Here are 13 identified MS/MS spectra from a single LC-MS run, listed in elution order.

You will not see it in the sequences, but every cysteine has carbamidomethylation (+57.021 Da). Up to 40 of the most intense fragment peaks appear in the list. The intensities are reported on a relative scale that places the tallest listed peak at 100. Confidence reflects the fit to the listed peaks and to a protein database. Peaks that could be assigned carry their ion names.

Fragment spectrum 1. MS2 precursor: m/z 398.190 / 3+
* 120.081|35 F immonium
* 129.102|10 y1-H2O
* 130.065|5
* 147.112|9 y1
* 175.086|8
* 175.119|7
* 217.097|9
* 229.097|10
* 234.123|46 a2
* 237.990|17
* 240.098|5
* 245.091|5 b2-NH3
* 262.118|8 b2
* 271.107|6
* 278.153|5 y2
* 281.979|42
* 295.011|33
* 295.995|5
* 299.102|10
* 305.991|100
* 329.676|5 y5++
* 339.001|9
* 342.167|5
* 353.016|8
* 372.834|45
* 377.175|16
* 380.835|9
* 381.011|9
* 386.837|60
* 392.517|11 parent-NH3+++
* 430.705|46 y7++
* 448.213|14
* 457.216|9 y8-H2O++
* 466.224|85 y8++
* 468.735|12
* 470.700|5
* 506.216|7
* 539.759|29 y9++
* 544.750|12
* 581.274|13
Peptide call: NFASDRSHMK, 99%
Calculated mass: 1191.5455 Da
Explained intensity: 38%
From protein: Protein N-terminal glutamine amidohydrolase (NTAQ1, Q96HA8)
Residues: 141-150
Order not fixed by the main ion series: S4-D5, R6-H8

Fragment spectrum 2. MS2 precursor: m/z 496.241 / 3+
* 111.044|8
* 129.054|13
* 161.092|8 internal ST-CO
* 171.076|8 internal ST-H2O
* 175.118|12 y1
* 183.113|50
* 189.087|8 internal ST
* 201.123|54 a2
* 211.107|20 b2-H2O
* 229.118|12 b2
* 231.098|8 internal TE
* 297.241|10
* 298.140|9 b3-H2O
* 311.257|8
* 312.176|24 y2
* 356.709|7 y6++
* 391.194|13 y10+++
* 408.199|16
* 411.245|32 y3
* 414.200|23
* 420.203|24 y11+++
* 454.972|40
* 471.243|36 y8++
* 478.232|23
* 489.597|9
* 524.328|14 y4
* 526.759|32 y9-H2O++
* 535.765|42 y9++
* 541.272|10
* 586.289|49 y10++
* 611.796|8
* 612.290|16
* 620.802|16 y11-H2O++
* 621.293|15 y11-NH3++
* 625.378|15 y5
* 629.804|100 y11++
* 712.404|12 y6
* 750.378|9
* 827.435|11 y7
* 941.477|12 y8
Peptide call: Q[+0.9840]VSTENDSTLVHR, 99%
Calculated mass: 1485.7060 Da
Explained intensity: 71%
From protein: E3 ubiquitin-protein ligase MYCBP2 (MYCBP2, O75592)
Residues: 1622-1634
Order not fixed by the main ion series: Q1-V2

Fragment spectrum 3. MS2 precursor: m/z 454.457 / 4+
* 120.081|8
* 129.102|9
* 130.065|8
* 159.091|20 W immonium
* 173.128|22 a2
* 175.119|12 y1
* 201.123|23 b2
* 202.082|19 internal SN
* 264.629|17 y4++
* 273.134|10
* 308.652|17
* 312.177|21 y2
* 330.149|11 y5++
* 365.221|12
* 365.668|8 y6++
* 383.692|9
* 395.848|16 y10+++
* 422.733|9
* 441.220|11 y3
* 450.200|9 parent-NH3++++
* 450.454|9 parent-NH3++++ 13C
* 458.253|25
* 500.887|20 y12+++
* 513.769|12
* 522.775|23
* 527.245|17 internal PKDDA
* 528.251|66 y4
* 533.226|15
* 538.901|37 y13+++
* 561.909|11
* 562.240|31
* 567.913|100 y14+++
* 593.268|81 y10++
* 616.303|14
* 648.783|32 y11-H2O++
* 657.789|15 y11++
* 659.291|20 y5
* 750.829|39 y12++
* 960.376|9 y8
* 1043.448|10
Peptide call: LSNWEPKDDAMSEHR, 99%
Calculated mass: 1813.8053 Da
Explained intensity: 74%
From protein: Baculoviral IAP repeat-containing protein 2 (BIRC2, Q13490)
Residues: 227-241
Order not fixed by the main ion series: P6-K7

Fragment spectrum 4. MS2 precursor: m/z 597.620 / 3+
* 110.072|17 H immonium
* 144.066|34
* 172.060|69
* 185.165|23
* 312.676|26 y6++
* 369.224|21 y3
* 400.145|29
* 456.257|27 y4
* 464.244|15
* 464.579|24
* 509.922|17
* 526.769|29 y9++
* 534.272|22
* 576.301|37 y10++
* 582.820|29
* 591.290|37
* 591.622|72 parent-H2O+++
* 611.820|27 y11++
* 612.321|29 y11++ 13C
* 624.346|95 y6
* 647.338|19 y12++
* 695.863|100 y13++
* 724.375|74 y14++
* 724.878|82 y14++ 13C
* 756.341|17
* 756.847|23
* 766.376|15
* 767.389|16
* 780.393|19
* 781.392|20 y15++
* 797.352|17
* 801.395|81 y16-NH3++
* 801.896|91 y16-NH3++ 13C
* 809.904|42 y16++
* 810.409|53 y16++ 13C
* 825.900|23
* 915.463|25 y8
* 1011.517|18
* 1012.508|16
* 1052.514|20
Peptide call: [+43.0058]-EGNGPAAVHYQPASPPR, 99%
Calculated mass: 1789.8496 Da
Explained intensity: 67%
From protein: Protein N-terminal glutamine amidohydrolase (NTAQ1, Q96HA8)
Residues: 2-18
Order not fixed by the main ion series: Y10-Q11, P12-A13, P15-R17

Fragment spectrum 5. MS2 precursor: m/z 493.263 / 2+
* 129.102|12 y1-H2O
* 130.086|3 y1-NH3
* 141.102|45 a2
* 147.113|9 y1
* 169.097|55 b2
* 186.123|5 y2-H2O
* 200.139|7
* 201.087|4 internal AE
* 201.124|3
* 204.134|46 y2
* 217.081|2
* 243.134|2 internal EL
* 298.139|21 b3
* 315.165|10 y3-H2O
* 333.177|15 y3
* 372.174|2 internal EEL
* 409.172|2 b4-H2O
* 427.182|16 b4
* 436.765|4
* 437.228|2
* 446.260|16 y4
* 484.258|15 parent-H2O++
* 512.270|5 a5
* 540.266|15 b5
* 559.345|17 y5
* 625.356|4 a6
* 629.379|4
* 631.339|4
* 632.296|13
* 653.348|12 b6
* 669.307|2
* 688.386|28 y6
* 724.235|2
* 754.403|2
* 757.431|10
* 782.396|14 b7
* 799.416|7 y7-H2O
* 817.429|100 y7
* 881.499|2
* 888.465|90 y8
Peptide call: PAEELLEGK, 99%
Calculated mass: 984.5128 Da
Explained intensity: 91%
From protein: DNA repair and recombination protein RAD54-like (RAD54L, Q92698)
Residues: 433-441
Order not fixed by the main ion series: none

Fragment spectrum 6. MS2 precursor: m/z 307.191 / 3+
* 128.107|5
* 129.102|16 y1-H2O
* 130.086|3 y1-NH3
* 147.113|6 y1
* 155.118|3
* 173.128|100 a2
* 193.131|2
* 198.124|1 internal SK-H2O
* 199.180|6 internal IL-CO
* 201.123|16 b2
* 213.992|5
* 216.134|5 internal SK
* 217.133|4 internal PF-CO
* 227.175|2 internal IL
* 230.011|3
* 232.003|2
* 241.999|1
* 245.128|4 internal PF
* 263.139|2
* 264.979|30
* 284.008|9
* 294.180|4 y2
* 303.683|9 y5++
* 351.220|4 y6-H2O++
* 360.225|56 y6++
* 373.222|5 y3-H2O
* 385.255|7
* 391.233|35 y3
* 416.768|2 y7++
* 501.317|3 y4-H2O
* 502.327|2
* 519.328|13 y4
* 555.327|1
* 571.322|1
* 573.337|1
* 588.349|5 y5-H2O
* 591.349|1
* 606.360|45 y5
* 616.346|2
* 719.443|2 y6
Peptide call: SILSKPFK, 99%
Calculated mass: 918.5539 Da
Explained intensity: 82%
From protein: DNA repair and recombination protein RAD54-like (RAD54L, Q92698)
Residues: 76-83
Order not fixed by the main ion series: none

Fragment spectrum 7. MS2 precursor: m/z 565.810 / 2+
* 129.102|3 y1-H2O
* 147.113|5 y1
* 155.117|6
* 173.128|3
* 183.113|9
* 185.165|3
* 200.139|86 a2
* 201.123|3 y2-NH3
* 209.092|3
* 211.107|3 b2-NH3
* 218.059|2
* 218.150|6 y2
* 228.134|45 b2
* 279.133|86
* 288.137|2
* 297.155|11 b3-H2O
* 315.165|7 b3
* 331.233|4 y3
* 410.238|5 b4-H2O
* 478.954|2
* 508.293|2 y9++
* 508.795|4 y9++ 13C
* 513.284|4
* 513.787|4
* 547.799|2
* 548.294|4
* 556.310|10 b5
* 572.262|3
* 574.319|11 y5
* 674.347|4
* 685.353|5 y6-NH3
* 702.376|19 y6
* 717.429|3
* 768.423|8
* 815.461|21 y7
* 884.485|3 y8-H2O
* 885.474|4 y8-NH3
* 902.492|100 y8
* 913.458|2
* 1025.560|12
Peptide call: NLSLQNEIAK isolated at M+1, 90%
Calculated mass: 1128.6139 Da
Explained intensity: 68%
From protein: Plakophilin-2 (PKP2, Q99959)
Residues: 759-768
Order not fixed by the main ion series: N6-E7

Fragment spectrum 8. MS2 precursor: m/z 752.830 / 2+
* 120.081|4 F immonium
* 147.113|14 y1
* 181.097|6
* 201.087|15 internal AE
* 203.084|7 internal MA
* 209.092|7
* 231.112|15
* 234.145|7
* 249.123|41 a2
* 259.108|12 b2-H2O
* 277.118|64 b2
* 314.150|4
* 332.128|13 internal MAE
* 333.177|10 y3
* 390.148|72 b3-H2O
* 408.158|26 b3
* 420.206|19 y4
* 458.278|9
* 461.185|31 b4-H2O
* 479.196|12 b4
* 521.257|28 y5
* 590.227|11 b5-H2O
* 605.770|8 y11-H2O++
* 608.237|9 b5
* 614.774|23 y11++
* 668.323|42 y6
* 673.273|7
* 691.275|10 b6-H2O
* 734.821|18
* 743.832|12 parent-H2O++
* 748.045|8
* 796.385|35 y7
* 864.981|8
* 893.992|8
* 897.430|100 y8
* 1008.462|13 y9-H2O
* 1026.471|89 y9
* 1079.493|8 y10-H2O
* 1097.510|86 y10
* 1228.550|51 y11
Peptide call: Q[+0.9840]FMAETQFTSGEK, 99%
Calculated mass: 1503.6552 Da
Explained intensity: 90%
From protein: Caprin-1 (CAPRIN1, Q14444)
Residues: 298-310
Order not fixed by the main ion series: Q1-F2, G11-E12

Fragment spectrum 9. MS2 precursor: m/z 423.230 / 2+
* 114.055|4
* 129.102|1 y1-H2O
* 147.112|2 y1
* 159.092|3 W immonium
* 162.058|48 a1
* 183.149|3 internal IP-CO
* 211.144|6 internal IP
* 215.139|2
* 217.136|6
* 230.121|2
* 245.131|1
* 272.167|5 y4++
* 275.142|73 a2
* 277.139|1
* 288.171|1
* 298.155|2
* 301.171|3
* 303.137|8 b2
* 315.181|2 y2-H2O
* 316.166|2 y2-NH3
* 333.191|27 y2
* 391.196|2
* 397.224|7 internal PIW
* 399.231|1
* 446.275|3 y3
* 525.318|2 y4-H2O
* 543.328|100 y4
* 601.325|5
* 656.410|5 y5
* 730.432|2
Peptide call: [+42.0106]-M[+15.9949]IPIWK, 90%
Calculated mass: 844.4517 Da
Explained intensity: 90%
From protein: Protein N-terminal glutamine amidohydrolase (NTAQ1, Q96HA8)
Residues: 61-66
Order not fixed by the main ion series: none

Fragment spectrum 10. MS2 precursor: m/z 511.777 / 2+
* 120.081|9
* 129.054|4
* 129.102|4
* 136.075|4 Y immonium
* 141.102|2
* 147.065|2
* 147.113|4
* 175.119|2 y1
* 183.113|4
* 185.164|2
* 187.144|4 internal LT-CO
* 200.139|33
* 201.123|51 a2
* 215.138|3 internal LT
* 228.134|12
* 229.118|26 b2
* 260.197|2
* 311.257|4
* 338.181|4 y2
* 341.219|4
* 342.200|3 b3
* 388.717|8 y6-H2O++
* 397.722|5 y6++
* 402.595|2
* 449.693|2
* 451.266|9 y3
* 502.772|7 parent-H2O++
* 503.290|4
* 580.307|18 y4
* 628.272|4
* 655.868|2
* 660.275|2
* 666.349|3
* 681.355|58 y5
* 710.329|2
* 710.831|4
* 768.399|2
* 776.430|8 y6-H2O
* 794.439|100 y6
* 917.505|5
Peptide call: N[+0.9840]ILTEIYR, 99%
Calculated mass: 1021.5444 Da
Explained intensity: 72%
From protein: Ras-related protein Rab-11B (RAB11B, Q15907)
Residues: 167-174
Order not fixed by the main ion series: N1-I2

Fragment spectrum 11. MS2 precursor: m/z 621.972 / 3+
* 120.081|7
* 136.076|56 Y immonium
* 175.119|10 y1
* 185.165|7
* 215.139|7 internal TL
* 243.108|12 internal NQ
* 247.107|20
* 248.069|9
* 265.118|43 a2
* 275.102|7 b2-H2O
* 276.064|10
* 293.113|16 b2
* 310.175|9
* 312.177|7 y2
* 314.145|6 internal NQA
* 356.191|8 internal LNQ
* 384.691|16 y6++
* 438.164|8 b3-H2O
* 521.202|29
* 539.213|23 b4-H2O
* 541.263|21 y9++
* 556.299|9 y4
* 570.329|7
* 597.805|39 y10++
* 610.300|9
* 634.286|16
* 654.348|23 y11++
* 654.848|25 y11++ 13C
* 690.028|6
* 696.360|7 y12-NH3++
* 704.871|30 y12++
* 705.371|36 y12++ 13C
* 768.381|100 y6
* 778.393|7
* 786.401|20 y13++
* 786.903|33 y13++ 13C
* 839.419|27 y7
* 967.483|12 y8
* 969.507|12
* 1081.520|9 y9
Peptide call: Q[+0.9840]YYTLLNQAPDMLHR, 99%
Calculated mass: 1862.8985 Da
Explained intensity: 81%
From protein: Ras GTPase-activating protein-binding protein 1 (G3BP1, Q13283)
Residues: 18-32
Order not fixed by the main ion series: Q1-Y2, P10-D11, M12-L13

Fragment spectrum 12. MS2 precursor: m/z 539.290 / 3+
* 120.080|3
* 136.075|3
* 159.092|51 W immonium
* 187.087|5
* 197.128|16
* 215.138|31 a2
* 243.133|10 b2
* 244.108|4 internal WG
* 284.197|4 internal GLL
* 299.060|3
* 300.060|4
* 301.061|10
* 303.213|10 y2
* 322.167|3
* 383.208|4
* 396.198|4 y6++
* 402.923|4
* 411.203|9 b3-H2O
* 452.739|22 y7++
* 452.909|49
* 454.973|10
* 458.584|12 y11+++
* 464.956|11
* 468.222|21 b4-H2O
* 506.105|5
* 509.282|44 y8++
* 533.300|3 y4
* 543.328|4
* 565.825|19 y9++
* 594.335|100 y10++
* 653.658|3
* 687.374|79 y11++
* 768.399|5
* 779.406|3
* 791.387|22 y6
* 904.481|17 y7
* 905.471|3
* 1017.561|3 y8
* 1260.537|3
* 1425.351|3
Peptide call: Q[+0.9840]LWGLLIEETEKR, 90%
Calculated mass: 1614.8617 Da
Explained intensity: 75%
From protein: Spectrin beta chain, non-erythrocytic 1 (SPTBN1, Q01082)
Residues: 1572-1584
Order not fixed by the main ion series: Q1-L2, T10-E11, K12-R13

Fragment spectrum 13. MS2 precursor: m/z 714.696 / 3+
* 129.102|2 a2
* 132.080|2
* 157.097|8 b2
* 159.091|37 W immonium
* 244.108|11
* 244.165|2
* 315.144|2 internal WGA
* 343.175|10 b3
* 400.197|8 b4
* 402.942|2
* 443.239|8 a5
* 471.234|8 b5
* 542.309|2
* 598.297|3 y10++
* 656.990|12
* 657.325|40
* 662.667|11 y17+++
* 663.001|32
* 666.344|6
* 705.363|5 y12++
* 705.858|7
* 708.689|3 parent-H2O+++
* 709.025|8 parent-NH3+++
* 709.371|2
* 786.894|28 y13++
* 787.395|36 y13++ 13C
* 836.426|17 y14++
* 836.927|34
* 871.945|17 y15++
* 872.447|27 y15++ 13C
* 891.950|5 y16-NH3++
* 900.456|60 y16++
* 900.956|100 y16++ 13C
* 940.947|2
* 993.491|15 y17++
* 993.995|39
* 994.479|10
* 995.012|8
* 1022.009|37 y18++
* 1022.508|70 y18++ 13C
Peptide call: VGWGAVYTLSEFTHRFGSK, 90%
Calculated mass: 2141.0694 Da
Explained intensity: 71%
From protein: Protein N-terminal glutamine amidohydrolase (NTAQ1, Q96HA8)
Residues: 185-203
Order not fixed by the main ion series: T8-L9, S10-K19

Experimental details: Sample organism: Homo sapiens. Protein digestion was performed with trypsin. Fragmentation | HCD.